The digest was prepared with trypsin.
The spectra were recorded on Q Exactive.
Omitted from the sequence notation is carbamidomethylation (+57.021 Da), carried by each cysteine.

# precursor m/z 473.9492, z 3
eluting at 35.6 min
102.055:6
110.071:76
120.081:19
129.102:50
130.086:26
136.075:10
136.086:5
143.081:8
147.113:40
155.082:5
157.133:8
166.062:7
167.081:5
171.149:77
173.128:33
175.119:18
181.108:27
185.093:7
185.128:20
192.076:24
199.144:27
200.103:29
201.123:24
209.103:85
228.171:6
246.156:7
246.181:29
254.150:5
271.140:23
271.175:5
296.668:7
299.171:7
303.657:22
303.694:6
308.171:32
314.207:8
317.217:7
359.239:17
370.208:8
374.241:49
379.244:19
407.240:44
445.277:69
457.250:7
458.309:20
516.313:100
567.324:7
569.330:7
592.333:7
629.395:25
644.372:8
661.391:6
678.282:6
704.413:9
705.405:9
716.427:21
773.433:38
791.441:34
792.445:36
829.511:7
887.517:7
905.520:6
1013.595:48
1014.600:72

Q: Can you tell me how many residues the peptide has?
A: 15 residues long.

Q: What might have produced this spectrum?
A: VVAHPSLSLAAGAVK
Posterior probability: 99%

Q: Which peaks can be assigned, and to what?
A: 110.071 is imm H, 129.102 is y1-H2O, 130.086 is y1-NH3, 143.081 is int(AA), 147.113 is y1, 157.133 is int(LA-CO), 167.081 is int(PS-H2O), 171.149 is a2, 173.128 is int(SL-CO), 181.108 is int(AH-CO), 185.093 is int(PS), 185.128 is int(LA), 199.144 is b2, 200.103 is int(AAG), 201.123 is int(SL), 209.103 is int(AH), 228.171 is y2-H2O, 246.181 is y2, 271.140 is int(AAGA), 299.171 is int(AGAV), 308.171 is int(VAH), 314.207 is int(LSL), 317.217 is y3, 374.241 is y4, 379.244 is a4, 407.240 is b4, 445.277 is y5, 516.313 is y6, 567.324 is y12-NH3 2+, 569.330 is int(PSLSLA), 629.395 is y7, 704.413 is b7, 716.427 is y8, 773.433 is b8-H2O, 791.441 is b8, 829.511 is y9, 1013.595 is y11

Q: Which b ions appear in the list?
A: b2, b4, b7 and b8.